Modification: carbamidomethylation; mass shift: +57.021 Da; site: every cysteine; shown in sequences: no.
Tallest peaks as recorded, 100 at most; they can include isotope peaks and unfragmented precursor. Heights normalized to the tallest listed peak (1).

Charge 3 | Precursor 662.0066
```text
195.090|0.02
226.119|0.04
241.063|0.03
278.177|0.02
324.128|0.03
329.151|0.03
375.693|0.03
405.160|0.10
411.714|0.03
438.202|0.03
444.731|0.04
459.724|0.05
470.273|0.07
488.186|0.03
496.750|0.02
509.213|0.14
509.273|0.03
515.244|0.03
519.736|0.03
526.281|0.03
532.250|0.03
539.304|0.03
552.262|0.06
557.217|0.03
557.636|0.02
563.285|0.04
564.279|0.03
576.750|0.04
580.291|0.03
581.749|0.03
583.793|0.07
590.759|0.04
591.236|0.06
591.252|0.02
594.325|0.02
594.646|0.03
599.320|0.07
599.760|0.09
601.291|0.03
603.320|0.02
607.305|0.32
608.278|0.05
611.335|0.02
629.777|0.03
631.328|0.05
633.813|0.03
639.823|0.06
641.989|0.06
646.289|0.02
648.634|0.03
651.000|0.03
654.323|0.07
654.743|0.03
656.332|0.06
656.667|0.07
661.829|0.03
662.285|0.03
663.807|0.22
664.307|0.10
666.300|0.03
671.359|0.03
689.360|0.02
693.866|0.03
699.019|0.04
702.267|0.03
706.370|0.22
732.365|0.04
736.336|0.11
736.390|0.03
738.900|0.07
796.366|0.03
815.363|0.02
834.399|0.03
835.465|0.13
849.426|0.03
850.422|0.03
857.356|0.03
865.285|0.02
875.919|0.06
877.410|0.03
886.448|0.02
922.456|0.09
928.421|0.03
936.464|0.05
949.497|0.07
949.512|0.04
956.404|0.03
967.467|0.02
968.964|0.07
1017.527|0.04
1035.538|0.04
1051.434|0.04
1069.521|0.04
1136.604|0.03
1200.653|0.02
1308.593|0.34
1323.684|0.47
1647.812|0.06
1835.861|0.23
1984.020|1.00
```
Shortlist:
1. ANEGHVQISVDKVTTETR	90%
Mods: none
Elemental formula: C82H138N26O31
Theoretical neutral mass: 1983.0021 Da
Precursor error: -2.1 ppm
Bond coverage: 8 of 17
Protein match: Peptidase, M14 family (CCNA_00313, A0A0H3C5L8)
Observed mass: 1982.998 Da
Order taken from the database: A1-H5, D11-K12, T14-R18
Fragment matches: 607.305 y5 | 706.370 y6 | 949.497 y8 | 509.213 b5 | 608.278 b6 | 736.336 b7 | 849.426 b8 | 936.464 b9 | 1035.538 b10 | 639.823 b12^2 | 689.360 b13^2 | 591.252 b6-NH3 | 459.724 b9-H2O^2 | 1017.527 b10-H2O | 656.332 parent-NH3^3 | 1984.020 parent | 656.667 parent-NH3^3 13C

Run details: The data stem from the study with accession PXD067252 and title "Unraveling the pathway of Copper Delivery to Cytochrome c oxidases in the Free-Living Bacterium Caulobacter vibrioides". Taxon: Caulobacter vibrioides NA1000. Experimental condition: strain: NA1000; material: whole cells. The proteins were cleaved with trypsin. The instrument was timsTOF Pro.